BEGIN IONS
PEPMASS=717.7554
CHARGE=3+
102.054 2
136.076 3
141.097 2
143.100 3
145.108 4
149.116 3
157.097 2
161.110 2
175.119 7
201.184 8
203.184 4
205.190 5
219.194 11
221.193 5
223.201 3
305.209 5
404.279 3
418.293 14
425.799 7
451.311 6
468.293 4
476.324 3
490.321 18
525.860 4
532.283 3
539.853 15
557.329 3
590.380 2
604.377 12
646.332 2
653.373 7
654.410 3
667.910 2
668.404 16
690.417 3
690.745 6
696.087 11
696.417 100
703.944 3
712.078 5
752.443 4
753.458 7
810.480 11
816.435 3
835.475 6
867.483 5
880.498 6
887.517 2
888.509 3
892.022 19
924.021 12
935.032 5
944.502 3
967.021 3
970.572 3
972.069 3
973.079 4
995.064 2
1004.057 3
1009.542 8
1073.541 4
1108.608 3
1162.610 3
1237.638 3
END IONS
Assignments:
175.12  y1
532.28  y4
646.33  y5
816.44  y7
944.50  y8
1073.54  y9
867.48  y12++
418.29  b1
425.80  b2++
490.32  b3++
539.85  b4++
604.38  b5++
668.40  b6++
753.46  b8++
810.48  b9++
468.29  y4-CH4SO
653.37  y6-CH4SO
752.44  y7-CH4SO
880.50  y8-CH4SO
1009.54  y9-CH4SO
1108.61  y10-CH4SO
835.48  y12-CH4SO++
696.42  precursor-CH4SO+++
712.08  precursor-NH3+++
102.05  immonium E
305.21  cleaved tag
Top hit: [+304.2054]-LK[+304.2054]EVEQVANPIM[+15.9949]R (confident, 99%)
Modified residues: an iTRAQ 8-plex tag on the N-terminus, an iTRAQ 8-plex tag on K2 and oxidation on M12
Mass error: +4.7 ppm
Share of listed intensity explained: 62%
Cleavages seen: 9 of 12
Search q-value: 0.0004
Protein: BiP (Q41074)
Location: 625-637
Neutral mass: 2150.244 Da
Residues the ladder does not order: V7-A8, P10-M12

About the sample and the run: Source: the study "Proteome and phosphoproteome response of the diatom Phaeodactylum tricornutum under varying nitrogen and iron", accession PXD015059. This one is from Phaeodactylum tricornutum. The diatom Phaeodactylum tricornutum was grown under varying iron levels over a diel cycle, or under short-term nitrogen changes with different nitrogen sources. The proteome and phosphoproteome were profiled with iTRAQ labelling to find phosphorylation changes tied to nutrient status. enzyme=trypsin. Instrument: LTQ Orbitrap Velos.